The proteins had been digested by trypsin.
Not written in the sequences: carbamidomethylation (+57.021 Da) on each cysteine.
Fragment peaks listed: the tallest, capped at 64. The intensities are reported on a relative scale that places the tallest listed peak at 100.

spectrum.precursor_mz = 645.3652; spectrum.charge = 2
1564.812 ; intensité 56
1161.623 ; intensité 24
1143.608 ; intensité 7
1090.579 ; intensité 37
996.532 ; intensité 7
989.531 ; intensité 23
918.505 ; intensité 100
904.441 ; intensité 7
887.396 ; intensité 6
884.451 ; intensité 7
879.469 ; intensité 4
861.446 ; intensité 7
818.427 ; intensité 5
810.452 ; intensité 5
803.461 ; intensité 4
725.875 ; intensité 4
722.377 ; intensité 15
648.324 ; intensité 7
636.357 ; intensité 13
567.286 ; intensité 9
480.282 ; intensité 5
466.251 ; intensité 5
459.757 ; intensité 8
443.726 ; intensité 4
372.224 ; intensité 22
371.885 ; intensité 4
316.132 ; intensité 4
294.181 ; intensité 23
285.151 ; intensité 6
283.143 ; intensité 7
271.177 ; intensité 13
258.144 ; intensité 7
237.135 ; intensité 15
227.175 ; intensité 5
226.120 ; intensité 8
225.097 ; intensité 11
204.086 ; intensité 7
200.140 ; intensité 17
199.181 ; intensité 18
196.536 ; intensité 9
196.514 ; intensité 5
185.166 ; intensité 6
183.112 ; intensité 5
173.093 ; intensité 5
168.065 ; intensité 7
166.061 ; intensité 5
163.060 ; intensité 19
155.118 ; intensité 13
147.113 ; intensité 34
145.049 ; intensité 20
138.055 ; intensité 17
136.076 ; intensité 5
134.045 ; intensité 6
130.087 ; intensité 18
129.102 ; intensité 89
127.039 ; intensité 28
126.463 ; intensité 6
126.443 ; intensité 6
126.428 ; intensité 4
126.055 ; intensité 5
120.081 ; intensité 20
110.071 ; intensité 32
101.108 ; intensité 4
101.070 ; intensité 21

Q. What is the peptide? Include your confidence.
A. KATAPVGNASVFK
Est. probability: 99%

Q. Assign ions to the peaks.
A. y1 at 147.113, y2 at 294.181, y4 at 480.282, y7 at 722.377, y9 at 918.505, y9++ at 459.757, y10 at 989.531, y11 at 1090.579, y12 at 1161.623, b2 at 200.140, b4 at 372.224, b9 at 810.452, b11 at 996.532, b12 at 1143.608, y1-H2O at 129.102, y1-NH3 at 130.087, y6-NH3 at 648.324, b2-NH3 at 183.112, b10-H2O at 879.469, a1 at 101.108, prec-H2O++ at 636.357, int. AT at 173.093, int. ASV at 258.144, imm F at 120.081

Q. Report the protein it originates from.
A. 3'(2'),5'-bisphosphate nucleotidase (SMACR_04112, A0A8S8ZIN2), residues 193 to 205.

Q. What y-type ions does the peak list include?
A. y1, y2, y4, y7, y9, y10, y11 and y12.

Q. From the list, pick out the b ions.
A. b2, b4, b9, b11 and b12.